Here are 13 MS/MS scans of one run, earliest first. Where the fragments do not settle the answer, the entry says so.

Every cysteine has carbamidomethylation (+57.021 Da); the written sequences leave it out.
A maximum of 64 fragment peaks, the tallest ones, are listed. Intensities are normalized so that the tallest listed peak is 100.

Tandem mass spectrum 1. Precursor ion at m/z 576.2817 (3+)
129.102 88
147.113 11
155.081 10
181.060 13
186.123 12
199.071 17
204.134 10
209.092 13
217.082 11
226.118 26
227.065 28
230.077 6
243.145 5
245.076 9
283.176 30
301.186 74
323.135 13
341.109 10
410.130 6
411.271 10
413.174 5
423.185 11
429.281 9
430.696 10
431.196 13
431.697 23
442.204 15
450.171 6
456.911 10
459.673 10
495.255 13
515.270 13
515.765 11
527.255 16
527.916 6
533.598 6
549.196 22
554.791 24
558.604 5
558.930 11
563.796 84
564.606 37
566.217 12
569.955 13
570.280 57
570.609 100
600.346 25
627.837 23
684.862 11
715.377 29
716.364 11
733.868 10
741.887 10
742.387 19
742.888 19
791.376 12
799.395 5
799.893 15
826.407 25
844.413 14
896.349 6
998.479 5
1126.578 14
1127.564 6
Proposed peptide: EDNNKPGKEDGNKPGK [99%]
Protein match: Immunoglobulin G-binding protein A (spa, P38507)
Cleavage: one end was not made by the enzyme
Marked peaks: 570.609: p-NH3+++; 129.102: y1-H2O+; 563.796: y11++; 301.186: y3+; 570.280: p-H2O+++; 283.176: y3-H2O+; 715.377: y7+; 227.065: b2-H2O+; 826.407: y8-H2O+; 600.346: y6+; 554.791: y11-H2O++; 627.837: y12++; 844.413: y8+; 1126.578: y11+; 515.270: y10++; 186.123: y2-H2O+; 684.862: y13++; 217.082: a2+; 147.113: y1+; 411.271: y4-H2O+; 456.911: y13+++; 741.887: y14++; 341.109: b3-H2O+; 204.134: y2+; 155.081: int PG; 245.076: b2+; 429.281: y4+; 230.077: int DN; 799.395: y15++; 243.145: int NK

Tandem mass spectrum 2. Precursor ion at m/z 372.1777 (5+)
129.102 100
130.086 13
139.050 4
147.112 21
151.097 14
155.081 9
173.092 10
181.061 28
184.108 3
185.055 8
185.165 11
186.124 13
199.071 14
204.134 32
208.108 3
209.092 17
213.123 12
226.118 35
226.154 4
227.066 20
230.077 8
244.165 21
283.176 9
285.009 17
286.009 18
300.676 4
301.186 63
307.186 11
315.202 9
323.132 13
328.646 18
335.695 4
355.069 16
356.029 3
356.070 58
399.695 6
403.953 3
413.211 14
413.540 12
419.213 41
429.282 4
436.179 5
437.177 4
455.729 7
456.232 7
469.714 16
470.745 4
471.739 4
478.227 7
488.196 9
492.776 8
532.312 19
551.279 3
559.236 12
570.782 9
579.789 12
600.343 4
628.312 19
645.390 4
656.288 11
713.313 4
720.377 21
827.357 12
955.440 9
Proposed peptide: EEDNN[Deamidated]KPGKEDGNKPGK [40%]; alternatively EEDN[Deamidated]NKPGKEDGNKPGK [30%]
Marked peaks (first sequence): 129.102: y1-H2O+; 301.186: y3+; 204.134: y2+; 147.112: y1+; 151.097: y3++; 130.086: y1-NH3+; 186.124: y2-H2O+; 283.176: y3-H2O+; 600.343: y6+; 300.676: y6++; 429.282: y4+

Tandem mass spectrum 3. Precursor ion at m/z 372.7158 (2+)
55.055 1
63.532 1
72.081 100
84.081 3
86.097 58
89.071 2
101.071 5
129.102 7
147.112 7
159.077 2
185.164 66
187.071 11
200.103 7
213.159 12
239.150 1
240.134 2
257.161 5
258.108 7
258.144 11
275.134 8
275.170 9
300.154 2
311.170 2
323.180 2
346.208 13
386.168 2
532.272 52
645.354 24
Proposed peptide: VLGEAQK [98%]
Protein match: Immunoglobulin G-binding protein A (spa, P38507)
Cleavage: one end was not made by the enzyme
Marked peaks: 72.081: immonium V; 185.164: a2+; 86.097: immonium L/I; 532.272: y5+; 645.354: y6+; 346.208: y3+; 213.159: b2+; 187.071: int GE; 258.144: y2-NH3+; 275.170: y2+; 129.102: y1-H2O+; 147.112: y1+; 258.108: int GEA; 200.103: int AQ; 101.071: immonium Q; 257.161: y2-H2O+; 84.081: immonium K-NH3; 386.168: int GEAQ; 323.180: y6++; 159.077: int GE-CO; 300.154: int LGE

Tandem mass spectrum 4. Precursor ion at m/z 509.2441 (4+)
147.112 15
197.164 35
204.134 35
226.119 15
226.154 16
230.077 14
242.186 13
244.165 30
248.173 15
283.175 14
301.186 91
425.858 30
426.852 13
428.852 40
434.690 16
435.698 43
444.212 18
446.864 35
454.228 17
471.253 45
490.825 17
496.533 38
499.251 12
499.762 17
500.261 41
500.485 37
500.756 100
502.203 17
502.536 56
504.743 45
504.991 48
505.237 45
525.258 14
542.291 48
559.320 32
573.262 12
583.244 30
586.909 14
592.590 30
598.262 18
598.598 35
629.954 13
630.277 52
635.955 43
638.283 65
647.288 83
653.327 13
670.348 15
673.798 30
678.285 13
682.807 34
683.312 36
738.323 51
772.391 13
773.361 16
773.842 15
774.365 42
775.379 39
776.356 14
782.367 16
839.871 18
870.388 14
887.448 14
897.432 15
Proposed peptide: KLNDAQAPKEEDNNKPGK and a calcium ion in place of two protons (+37.947 Da), position not fixed by the fragments [90%]
Protein match: Immunoglobulin G-binding protein A (spa, P38507)
Marked peaks: 301.186: y3+; 647.288: y11++; 638.283: y11-H2O++; 738.323: y13-NH3++; 542.291: b5+; 504.991: p-NH3++++; 505.237: p-NH3++++ isotope; 471.253: b4+; 504.743: p-H2O++++; 635.955: y17+++; 683.312: y12++ isotope; 598.598: y16+++ isotope; 204.134: y2+; 682.807: y12++; 673.798: y12-H2O++; 598.262: y16+++; 839.871: y15++; 454.228: b4-NH3+; 226.154: int PK; 670.348: b6+; 773.842: y14-NH3++; 147.112: y1+; 525.258: b5-NH3+; 283.175: y3-H2O+; 230.077: int ND; 629.954: b17+++; 242.186: b2+; 653.327: b6-NH3+; 772.391: y7+

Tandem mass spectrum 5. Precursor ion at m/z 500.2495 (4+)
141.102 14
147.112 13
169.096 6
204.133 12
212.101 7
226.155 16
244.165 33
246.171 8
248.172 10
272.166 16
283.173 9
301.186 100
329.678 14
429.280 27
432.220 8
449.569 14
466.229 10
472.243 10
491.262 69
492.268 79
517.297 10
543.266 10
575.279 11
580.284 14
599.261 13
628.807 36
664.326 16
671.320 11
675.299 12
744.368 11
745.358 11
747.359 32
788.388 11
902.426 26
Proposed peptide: KLN[Deamidated]DAQAPKEEDN[Deamidated]NKPGK [55%]; alternatively KLN[Deamidated]DAQAPKEEDNN[Deamidated]KPGK [30%]
The peaks do not settle the modification site.
Protein match: Immunoglobulin G-binding protein A (spa, P38507)
Marked peaks (first sequence): 301.186: y3+; 628.807: y11++; 429.280: y4+; 902.426: y8+; 664.326: y12++; 272.166: y5++; 226.155: int PK; 141.102: int AP-CO; 580.284: y10++; 329.678: y6++; 147.112: y1+; 599.261: int PKEED; 204.133: y2+; 472.243: b4+; 169.096: int AP

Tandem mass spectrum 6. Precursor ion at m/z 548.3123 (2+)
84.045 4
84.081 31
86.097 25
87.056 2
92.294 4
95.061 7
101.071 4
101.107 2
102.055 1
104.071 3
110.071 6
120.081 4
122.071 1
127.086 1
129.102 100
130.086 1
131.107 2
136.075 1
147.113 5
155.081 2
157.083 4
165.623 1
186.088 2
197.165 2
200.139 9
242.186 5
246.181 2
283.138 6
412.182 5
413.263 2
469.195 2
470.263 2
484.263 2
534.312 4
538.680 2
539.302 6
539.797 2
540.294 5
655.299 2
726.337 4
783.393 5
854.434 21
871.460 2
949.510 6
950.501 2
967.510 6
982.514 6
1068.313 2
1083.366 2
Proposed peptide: KAFIGFEGVK [60%]
Marked peaks: 129.102: y1-H2O+; 84.081: immonium K-NH3; 86.097: immonium L/I; 200.139: b2+; 539.302: p-H2O++; 949.510: b9+; 967.510: y9+; 147.113: y1+; 120.081: immonium F; 84.045: immonium E-H2O; 484.263: y9++; 539.797: p-NH3++; 950.501: y9-NH3+; 101.107: a1+; 246.181: y2+; 102.055: immonium E; 130.086: y1-NH3+

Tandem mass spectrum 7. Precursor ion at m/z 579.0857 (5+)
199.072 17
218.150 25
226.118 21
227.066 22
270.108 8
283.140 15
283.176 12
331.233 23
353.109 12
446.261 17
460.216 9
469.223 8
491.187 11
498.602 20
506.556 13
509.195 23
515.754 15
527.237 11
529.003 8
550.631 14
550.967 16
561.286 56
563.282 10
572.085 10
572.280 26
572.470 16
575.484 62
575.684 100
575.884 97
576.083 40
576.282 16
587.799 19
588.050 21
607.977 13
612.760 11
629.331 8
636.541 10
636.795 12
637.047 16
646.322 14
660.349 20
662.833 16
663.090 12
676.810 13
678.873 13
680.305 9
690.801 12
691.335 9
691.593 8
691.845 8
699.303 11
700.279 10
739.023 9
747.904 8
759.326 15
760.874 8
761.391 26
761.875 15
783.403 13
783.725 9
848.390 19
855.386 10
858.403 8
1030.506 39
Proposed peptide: EDGNKPGKEDGN[Deamidated]GVHVVKPGDTVN[Deamidated]DIAK [75%]; alternatively EDGN[Deamidated]KPGKEDGNGVHVVKPGDTVN[Deamidated]DIAK [15%]
The peaks do not settle the modification site.
Protein match: Immunoglobulin G-binding protein A (spa, P38507)
Marked peaks (first sequence): 575.684: p-NH3^5; 575.884: p-NH3^5 isotope; 575.484: p-H2O^5; 561.286: y5+; 576.083: p-NH3^5 2nd isotope; 1030.506: y10+; 761.391: y7+; 218.150: y2+; 331.233: y3+; 227.066: b2-H2O+; 498.602: y14+++; 660.349: y6+; 446.261: y4+; 550.967: y16+++ isotope; 576.282: p-NH3^5 3rd isotope; 759.326: b15-H2O++; 515.754: y10++; 550.631: y16+++; 646.322: y19+++; 678.873: y13++; 607.977: y18+++; 783.403: y23+++; 690.801: b14-H2O++; 283.176: int KPG; 612.760: b12-H2O++; 527.237: b10-NH3++; 680.305: b7-H2O+; 469.223: b9-H2O++; 270.108: int PGD; 858.403: b17-H2O++; 629.331: y12++

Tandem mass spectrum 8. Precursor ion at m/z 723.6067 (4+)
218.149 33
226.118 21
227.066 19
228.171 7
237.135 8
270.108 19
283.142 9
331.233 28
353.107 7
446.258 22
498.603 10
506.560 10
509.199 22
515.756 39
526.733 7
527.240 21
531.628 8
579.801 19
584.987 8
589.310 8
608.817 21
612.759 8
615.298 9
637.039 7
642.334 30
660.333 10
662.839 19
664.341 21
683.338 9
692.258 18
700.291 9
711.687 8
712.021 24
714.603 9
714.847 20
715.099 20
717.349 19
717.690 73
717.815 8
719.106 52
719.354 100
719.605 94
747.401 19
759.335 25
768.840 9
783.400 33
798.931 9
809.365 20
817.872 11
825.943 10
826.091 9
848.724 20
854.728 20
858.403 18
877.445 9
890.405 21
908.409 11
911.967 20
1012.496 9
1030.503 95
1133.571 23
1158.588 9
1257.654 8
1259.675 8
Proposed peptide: EDGNKPGKEDGN[Deamidated]GVHVVKPGDTVN[Deamidated]DIAK [60%]; alternatively EDGN[Deamidated]KPGKEDGNGVHVVKPGDTVN[Deamidated]DIAK [20%]
The peaks do not settle the modification site.
Protein match: Immunoglobulin G-binding protein A (spa, P38507)
Marked peaks (first sequence): 719.354: p-NH3++++; 1030.503: y10+; 719.605: p-NH3++++ isotope; 719.106: p-H2O++++; 515.756: y10++; 783.400: y23+++; 218.149: y2+; 331.233: y3+; 759.335: b15-H2O++; 446.258: y4+; 227.066: b2-H2O+; 270.108: int PGD; 579.801: y11++; 747.401: y14++; 858.403: b17-H2O++; 817.872: b16++; 498.603: y14+++; 1012.496: y10-H2O+; 1158.588: y11+; 826.091: y24+++; 531.628: y15+++; 237.135: int VH; 1257.654: y12+; 612.759: b12-H2O++; 228.171: int VK; 526.733: b10-H2O++

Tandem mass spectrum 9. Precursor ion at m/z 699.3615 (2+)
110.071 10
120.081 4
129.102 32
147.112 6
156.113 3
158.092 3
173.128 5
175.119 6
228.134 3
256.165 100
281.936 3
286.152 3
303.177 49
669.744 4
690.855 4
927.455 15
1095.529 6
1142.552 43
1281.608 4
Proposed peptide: unidentified

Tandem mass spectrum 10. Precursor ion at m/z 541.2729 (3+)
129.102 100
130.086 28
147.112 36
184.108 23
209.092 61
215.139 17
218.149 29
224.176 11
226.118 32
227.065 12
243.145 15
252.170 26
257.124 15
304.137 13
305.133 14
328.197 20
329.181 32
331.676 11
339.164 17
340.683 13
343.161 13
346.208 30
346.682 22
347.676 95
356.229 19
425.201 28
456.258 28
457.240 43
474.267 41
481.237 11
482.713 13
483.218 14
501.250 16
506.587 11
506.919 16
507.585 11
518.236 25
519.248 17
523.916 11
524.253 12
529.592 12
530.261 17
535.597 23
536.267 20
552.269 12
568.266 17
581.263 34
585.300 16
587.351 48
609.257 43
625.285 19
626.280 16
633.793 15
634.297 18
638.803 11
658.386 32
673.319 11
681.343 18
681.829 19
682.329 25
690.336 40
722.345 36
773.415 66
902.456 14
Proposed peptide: NKLNDLEDALQQAK + a sodium ion in place of a proton (+21.982 Da) (site open) [90%]
Protein match: Keratin, type II cytoskeletal 1 (KRT1, P04264)
Marked peaks: 129.102: y1-H2O+; 773.415: y7+; 587.351: y5+; 457.240: y4-NH3+; 474.267: y4+; 690.336: y12++; 147.112: y1+; 329.181: y3-NH3+; 658.386: y6+; 226.118: b2-NH3+; 346.208: y3+; 218.149: y2+; 130.086: y1-NH3+; 425.201: b7++; 456.258: y4-H2O+; 682.329: y12-NH3++ isotope; 518.236: b9++; 535.597: p-NH3+++; 328.197: y3-H2O+; 356.229: b3+; 681.829: y12-NH3++; 625.285: y11-NH3++; 634.297: y11++ isotope; 681.343: y12-H2O++; 568.266: y10-NH3++; 633.793: y11++; 243.145: b2+; 257.124: int QQ; 902.456: y8+; 483.218: b8++ isotope; 482.713: b8++; 638.803: b11++

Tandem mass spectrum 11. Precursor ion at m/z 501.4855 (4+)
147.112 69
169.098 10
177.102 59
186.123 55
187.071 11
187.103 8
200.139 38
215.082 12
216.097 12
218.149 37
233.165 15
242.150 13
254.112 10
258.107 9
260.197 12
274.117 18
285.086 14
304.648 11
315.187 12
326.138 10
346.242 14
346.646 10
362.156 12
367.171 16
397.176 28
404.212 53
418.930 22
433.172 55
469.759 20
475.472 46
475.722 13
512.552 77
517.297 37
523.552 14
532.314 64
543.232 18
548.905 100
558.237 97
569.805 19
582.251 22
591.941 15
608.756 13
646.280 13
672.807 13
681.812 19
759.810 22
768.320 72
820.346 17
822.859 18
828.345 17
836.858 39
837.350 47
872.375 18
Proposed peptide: NVQDAIADAEQRGEHALK + a calcium ion in place of two protons (+37.947 Da) (site open) [40%]
Marked peaks: 558.237: b15+++; 768.320: b14++; 147.112: y1+; 186.123: a2+; 836.858: b15++; 759.810: b14-NH3++; 469.759: y8++; 569.805: y10++; 681.812: y12++; 822.859: y15-NH3++; 872.375: b16++; 828.345: b15-NH3++; 672.807: y12-H2O++; 646.280: y11++; 260.197: y2+

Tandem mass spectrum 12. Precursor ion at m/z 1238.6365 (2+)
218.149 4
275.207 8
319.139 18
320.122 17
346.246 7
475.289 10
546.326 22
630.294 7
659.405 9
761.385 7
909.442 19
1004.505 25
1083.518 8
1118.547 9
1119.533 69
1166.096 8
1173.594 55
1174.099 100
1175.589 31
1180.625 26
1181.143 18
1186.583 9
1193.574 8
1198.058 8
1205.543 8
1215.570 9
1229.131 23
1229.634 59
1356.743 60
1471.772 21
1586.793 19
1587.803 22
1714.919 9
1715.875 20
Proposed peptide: NGFIQ[Deamidated]SLKDDPSQSANLLAEAKK with an M+1 precursor [90%]
Protein match: Immunoglobulin G-binding protein A (spa, P38507)
Marked peaks: 1119.533: b10+; 1356.743: y13+; 1229.634: p-NH3++; 1004.505: b9+; 1229.131: p-H2O++; 546.326: y5+; 1587.803: y15+ isotope; 1471.772: y14+; 1586.793: y15+; 319.139: b3+; 475.289: y4+; 1714.919: y16+; 659.405: y6+; 275.207: y2+; 346.246: y3+; 630.294: b6-H2O+; 761.385: b7+

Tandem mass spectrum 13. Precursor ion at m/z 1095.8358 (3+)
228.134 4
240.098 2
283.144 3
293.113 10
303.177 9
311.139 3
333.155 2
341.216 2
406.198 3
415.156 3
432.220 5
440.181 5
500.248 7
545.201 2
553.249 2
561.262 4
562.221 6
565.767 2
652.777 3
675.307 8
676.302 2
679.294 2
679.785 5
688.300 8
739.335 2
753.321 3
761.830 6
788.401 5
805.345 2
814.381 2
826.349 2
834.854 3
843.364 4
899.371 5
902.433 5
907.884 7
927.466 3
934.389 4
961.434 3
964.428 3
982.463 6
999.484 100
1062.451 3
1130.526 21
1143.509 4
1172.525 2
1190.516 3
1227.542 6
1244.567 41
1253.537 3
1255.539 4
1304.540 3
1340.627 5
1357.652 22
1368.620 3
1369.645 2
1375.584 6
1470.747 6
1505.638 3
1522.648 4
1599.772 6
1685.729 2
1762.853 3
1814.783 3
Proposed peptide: ADNNFN[Deamidated]KEQQNAFYEILNMPNLNEEQR with an M+1 precursor [90%]
Protein match: Immunoglobulin G-binding protein A (spa, P38507)
Marked peaks: 999.484: y8+; 1244.567: y10+; 1357.652: y11+; 1130.526: y9+; 293.113: int YE; 303.177: y2+; 688.300: b12++; 675.307: y5+; 907.884: b15++; 500.248: y8++; 1227.542: y10-NH3+; 1470.747: y12+; 562.221: b5+; 761.830: b13++; 1375.584: b12+; 982.463: y8-NH3+; 1599.772: y13+; 899.371: b15-NH3++; 432.220: y3+; 1340.627: y11-NH3+; 440.181: int FYE; 902.433: y7+; 679.785: b12-NH3++; 1522.648: b13+; 561.262: y4+; 1143.509: b19++; 843.364: b14++; 934.389: b8+; 228.134: int LN; 1190.516: b10+; 753.321: b13-NH3++; 406.198: int YEI; 1062.451: b9+; 311.139: int FY; 964.428: b16++; 283.144: int FY-CO; 1762.853: y14+; 415.156: b4+; 834.854: b14-NH3++; 1304.540: b11+; 1505.638: b13-NH3+; 652.777: b11++; 341.216: int ILN; 805.345: b7+; 565.767: y9++; 545.201: b5-NH3+; 679.294: b12-H2O++; 333.155: int NAF; 1685.729: b14+

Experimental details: Species: Rattus norvegicus. Experimental condition: strain: PC12; material: cells; treatment: none (naive); extract: immunoprecipitate, on-bead tryptic digest; mixed pair: Upf1 IP (heavy 18O) and IgG control IP (light 16O). Digestion enzyme: trypsin. MS2 spectra: HCD, acquired on Q Exactive.